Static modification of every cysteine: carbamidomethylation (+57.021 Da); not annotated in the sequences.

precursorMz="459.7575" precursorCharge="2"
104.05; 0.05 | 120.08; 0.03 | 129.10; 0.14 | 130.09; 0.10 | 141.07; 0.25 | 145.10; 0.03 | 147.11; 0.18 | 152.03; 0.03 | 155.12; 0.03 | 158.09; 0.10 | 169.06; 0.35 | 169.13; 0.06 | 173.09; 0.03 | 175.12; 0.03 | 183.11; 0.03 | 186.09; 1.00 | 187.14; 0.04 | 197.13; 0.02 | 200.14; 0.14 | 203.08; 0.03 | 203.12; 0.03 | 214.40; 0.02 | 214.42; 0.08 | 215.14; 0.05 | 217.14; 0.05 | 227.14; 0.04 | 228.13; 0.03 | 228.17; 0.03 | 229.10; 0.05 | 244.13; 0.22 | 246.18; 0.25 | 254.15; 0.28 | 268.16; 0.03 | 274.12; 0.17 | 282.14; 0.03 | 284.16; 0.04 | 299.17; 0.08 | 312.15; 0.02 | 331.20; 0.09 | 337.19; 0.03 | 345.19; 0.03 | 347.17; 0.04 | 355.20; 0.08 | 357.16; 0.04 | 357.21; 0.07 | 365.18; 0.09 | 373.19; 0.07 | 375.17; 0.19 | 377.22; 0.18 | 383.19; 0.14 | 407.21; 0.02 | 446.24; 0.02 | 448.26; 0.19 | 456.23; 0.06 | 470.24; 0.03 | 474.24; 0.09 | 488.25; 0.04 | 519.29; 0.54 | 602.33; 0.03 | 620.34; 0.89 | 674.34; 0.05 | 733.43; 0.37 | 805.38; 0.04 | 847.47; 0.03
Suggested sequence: ANITAAMVK
Confidence in the match: near certain, 99%
Molecular formula: C39H71N11O12S
Theoretical neutral mass: 917.5004 Da
Backbone bonds with an ion: 8 of 8
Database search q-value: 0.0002
Peaks accounted for:
m/z 104.05: immonium M
m/z 129.10: y1-H2O
m/z 130.09: y1-NH3
m/z 145.10: internal TA-CO
m/z 147.11: y1
m/z 158.09: a2
m/z 169.06: b2-NH3
m/z 173.09: internal TA
m/z 186.09: b2
m/z 187.14: internal IT-CO
m/z 197.13: internal IT-H2O
m/z 200.14: internal NI-CO
m/z 203.08: internal AM
m/z 215.14: internal IT
m/z 228.13: internal NI
m/z 228.17: y2-H2O
m/z 244.13: internal TAA
m/z 246.18: y2
m/z 274.12: internal AAM
m/z 282.14: b3-NH3
m/z 299.17: b3
m/z 357.21: internal ITAA
m/z 373.19: internal AAMV
m/z 375.17: internal TAAM
m/z 377.22: y3
m/z 383.19: b4-NH3
m/z 448.26: y4
m/z 519.29: y5
m/z 602.33: y6-H2O
m/z 620.34: y6
m/z 733.43: y7
m/z 847.47: y8

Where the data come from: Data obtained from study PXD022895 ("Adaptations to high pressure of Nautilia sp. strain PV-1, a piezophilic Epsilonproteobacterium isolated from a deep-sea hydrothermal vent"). Derived from Nautilia sp. PV-1. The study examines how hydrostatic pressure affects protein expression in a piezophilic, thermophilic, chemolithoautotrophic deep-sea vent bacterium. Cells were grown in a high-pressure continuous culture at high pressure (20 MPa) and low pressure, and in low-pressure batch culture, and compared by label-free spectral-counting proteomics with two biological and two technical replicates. Conditions of this sample: strain: PV-1; material: cells; genome: NZ_CP026530. Digested with trypsin. The experiment used Q Exactive HF as its mass spectrometer.